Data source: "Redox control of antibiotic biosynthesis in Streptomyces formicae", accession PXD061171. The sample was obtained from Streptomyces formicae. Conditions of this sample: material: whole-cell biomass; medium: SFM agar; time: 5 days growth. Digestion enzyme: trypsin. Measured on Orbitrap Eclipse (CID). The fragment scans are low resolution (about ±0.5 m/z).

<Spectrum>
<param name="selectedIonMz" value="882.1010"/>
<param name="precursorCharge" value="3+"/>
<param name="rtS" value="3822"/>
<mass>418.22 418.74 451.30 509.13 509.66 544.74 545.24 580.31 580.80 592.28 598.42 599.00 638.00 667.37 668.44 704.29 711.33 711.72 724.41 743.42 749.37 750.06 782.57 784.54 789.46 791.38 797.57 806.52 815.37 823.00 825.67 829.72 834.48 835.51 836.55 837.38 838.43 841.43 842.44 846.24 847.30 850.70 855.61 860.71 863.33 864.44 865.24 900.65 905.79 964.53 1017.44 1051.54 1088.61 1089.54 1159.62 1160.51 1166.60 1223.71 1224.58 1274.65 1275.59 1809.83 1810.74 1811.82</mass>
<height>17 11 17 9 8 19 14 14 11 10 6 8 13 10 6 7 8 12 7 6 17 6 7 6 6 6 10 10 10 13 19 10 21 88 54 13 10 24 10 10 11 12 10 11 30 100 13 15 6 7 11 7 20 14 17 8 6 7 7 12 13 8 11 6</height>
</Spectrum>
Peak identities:
m/z 835.51: y5
m/z 836.55: y5 13C
m/z 1088.61: b8
m/z 1159.62: b9
m/z 418.22: y5++
m/z 451.30: y1
m/z 1089.54: b8 13C
m/z 580.31: y2
m/z 638.00: b10++
m/z 711.72: b11++
m/z 1274.65: b10
m/z 1017.44: b7
m/z 592.28: b3
m/z 667.37: y3
m/z 797.57: b13++
m/z 1160.51: b9 13C
m/z 1809.83: b15
m/z 1051.54: y7
m/z 964.53: y6
m/z 1223.71: y9
m/z 789.46: a5
m/z 1166.60: y8
m/z 668.44: y3 13C
m/z 743.42: y11++
Proposed peptide: [TMTpro]-GETPQEAAADFGDSEPASEK[TMTpro] (confidence 99%)
Modifications: a TMTpro tag on the N-terminus and a TMTpro tag on K20
Formula: C100[13C]14H176N24[15N]4O43
Theoretical neutral mass: 2643.2797 Da
Bonds covered: 13 of 19
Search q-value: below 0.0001
Observed mass: 2643.281 Da
Stretches of unproven order: G1-T3, P4-A7, P16-A17